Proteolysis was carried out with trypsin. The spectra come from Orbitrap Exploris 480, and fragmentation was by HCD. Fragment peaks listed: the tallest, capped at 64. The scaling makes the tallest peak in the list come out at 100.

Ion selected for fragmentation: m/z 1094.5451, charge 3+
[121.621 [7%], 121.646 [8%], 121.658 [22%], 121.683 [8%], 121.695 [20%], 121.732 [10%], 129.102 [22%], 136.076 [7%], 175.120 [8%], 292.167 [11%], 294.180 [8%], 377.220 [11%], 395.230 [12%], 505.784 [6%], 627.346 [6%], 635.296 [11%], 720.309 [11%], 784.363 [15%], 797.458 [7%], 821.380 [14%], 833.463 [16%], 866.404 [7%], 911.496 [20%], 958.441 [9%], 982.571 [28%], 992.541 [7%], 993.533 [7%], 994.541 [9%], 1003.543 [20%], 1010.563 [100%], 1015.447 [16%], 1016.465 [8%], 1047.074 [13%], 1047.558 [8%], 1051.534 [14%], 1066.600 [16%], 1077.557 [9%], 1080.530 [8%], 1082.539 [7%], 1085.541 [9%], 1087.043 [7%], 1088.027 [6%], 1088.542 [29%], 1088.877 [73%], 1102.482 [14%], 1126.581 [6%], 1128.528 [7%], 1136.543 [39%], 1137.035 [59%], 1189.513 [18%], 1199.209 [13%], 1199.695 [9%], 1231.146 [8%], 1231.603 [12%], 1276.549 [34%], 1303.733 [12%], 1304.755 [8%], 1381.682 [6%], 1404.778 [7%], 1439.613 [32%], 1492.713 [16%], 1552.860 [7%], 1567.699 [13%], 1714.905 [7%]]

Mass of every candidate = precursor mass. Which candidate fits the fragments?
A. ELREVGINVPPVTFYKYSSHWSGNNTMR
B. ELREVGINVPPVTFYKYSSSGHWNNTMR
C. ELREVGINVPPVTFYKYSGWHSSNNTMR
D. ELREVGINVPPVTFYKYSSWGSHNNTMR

B, i.e. ELREVGINVPPVTFYKYSSSGHWNNTMR.

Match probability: 99%
Annotated peaks:
b9	1010.563
p-NH3^3	1088.877
y19^2 isotope	1137.035
y19^2	1136.543
y11	1276.549
y12	1439.613
p-H2O^3	1088.542
a9	982.571
b17^2	1003.543
b8	911.496
y10	1189.513
y8	1015.447
y13^2	784.363
y6	821.380
y27^3	1051.534
y9	1102.482
b18^2	1047.074
y13	1567.699
int. PPVT	395.230
b12	1303.733
y5	635.296
int. YK	292.167
y12^2	720.309
b17-H2O^2	994.541
y7	958.441
int. VPP	294.180
y1	175.120
b22^2	1231.146
b15	1714.905
b9-NH3	993.533
b13	1404.778
b9-H2O	992.541
b7	797.458
immonium Y	136.076
y18^2	1088.027
b9^2	505.784
b5	627.346